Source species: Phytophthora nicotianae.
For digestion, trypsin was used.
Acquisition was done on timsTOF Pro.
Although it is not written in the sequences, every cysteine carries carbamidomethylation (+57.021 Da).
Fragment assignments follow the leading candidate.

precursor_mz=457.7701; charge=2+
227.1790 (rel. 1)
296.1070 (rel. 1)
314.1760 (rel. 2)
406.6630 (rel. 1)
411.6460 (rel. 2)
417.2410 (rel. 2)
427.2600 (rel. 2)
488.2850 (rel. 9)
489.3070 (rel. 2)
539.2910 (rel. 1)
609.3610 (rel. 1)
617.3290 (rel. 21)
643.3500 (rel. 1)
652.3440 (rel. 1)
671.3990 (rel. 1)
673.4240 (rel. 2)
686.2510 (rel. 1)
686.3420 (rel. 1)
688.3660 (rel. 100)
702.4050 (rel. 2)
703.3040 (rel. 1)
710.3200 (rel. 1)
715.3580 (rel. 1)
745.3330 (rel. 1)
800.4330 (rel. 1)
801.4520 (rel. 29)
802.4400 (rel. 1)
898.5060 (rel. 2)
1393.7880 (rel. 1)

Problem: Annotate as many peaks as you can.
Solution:
m/z 227.1790: b2
m/z 427.2600: b4
m/z 488.2850: y4
m/z 617.3290: y5
m/z 688.3660: y6
m/z 801.4520: y7

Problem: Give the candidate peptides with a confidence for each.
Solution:
#1 LLAEAIER (high)

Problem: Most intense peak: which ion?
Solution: m/z 688.3660 = y6; the last 6 residues (AEAIER), charge 1+.